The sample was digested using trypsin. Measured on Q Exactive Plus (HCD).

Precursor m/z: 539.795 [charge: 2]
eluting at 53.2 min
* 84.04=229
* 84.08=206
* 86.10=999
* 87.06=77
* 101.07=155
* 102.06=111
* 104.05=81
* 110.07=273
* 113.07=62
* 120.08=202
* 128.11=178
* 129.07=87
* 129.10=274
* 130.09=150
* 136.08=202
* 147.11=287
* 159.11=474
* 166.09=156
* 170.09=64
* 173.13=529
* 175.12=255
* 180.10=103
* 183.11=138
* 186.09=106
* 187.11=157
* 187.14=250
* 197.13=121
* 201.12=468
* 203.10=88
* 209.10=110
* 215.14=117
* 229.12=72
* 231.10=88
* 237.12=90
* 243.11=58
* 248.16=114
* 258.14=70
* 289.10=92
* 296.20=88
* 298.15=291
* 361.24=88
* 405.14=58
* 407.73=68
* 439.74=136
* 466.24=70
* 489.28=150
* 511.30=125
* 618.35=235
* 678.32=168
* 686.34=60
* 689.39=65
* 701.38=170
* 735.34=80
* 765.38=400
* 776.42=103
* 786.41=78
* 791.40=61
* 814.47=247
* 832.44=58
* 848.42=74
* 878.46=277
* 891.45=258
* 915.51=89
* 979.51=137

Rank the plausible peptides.
VTLM(ox)EQLTK - 0.99

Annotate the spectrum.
{"86.10": "imm(L/I)", "173.13": "a2+", "201.12": "b2+", "765.38": "y6+", "147.11": "y1+", "878.46": "y7+", "129.10": "y1-H2O+", "814.47": "y7-CH4SO+", "618.35": "y5+", "84.04": "imm(E-H2O)", "84.08": "imm(K-NH3)", "701.38": "y6-CH4SO+", "101.07": "imm(Q)", "130.09": "y1-NH3+", "183.11": "b2-H2O+", "979.51": "y8+", "439.74": "y7++", "248.16": "y2+", "102.06": "imm(E)", "915.51": "y8-CH4SO+", "296.20": "b3-H2O+", "361.24": "y3+", "104.05": "imm(M)", "407.73": "y7-CH4SO++", "405.14": "internal M(ox)EQ"}